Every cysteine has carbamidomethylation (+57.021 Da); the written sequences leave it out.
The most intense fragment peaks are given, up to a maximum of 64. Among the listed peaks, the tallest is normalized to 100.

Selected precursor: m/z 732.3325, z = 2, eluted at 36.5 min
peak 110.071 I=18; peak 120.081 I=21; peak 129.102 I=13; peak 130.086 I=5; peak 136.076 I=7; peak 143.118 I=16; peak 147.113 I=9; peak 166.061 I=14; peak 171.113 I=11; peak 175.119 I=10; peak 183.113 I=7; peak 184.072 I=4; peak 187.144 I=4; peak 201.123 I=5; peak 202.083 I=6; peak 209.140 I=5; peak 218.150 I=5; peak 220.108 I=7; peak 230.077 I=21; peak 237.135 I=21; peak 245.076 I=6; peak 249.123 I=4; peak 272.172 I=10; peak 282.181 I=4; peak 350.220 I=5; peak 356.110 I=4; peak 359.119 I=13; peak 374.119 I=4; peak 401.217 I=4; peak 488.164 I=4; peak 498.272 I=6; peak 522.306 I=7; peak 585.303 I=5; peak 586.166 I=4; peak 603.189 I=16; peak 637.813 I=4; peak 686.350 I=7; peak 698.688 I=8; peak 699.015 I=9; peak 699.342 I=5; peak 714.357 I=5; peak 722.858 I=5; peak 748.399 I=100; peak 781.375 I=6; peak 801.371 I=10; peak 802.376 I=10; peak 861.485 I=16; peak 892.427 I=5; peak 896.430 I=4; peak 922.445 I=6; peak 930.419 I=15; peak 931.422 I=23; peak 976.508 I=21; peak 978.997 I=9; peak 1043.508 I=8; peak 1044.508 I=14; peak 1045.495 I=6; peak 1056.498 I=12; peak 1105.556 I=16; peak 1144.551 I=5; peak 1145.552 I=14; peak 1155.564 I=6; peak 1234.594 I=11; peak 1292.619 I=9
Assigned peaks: 136.08 = Y immonium; 175.12 = y1; 202.08 = a2; 230.08 = b2; 356.11 = DEE-H2O internal; 359.12 = b3; 374.12 = DEE internal; 488.16 = b4; 522.31 = y4; 586.17 = b5-NH3; 603.19 = b5; 748.40 = y6; 861.49 = y7; 976.51 = y8; 1105.56 = y9; 1234.59 = y10
Leading candidate: NDEEDIPEAYLR (90%)
Mods: none
Calculated mass: 1462.6576 Da
Precursor mass error: -4.9 ppm
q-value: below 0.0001
Observed mass: 1462.650 Da
Residues whose order the peaks leave open: N1-D2, P7-E8, A9-L11
Probably mixed in: AVFTLEDTSPEPR, 2+, precursor 731.36. Ions: 171.11 = b2; 272.17 = y2; 401.22 = y3; 585.30 = y5; 686.35 = y6; 801.37 = y7; 930.42 = y8; 1043.51 = y9; 1144.55 = y10

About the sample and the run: Source organism: Scophthalmus maximus. Sample conditions: material: liver lipid droplets; time: 48 hours post-injection; treatment: PBS injection (control). Protein cleavage by trypsin. Precursors were fragmented using HCD; instrument: Q Exactive HF.